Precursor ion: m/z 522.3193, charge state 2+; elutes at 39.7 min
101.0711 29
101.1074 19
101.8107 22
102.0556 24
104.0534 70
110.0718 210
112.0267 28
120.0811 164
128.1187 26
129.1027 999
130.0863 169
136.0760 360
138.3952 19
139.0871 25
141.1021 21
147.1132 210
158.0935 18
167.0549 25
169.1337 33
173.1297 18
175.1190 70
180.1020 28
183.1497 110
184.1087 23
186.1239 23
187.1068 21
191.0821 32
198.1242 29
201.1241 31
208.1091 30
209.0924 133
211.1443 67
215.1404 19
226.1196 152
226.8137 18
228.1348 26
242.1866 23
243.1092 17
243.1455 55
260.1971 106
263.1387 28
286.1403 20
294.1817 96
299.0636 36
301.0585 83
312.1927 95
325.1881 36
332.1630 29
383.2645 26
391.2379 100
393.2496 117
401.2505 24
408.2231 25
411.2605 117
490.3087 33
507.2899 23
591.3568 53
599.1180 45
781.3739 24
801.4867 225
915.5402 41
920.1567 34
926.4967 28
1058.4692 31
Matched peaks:
  101.1074 a1
  104.0534 imm M
  129.1027 y1-H2O
  130.0863 y1-NH3
  147.1132 y1
  226.1196 b2-NH3
  242.1866 y2-H2O
  243.1455 b2
  260.1971 y2
  294.1817 internal PIT-H2O
  312.1927 internal PIT
  325.1881 internal NPI
  332.1630 internal TVM
  391.2379 y3
  401.2505 y7^2
  411.2605 internal PITV
  490.3087 y4
  591.3568 y5
  801.4867 y7
  915.5402 y8
Peptide call: KNPITVMLK
Estimated confidence: very strong, 99%
Formula: C47H86N12O12S; Calculated monoisotopic mass: 1042.6209 Da; Precursor mass error: +3.0 ppm; Backbone bonds with an ion: 7 of 8; Precursor neutral mass: 1042.624 Da

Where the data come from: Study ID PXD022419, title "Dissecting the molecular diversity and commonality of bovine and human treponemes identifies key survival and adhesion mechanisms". Conditions of this sample: organism: Treponema pedis; material: cell pellet. The digesting enzyme was trypsin. What were the spectra measured on? Q Exactive.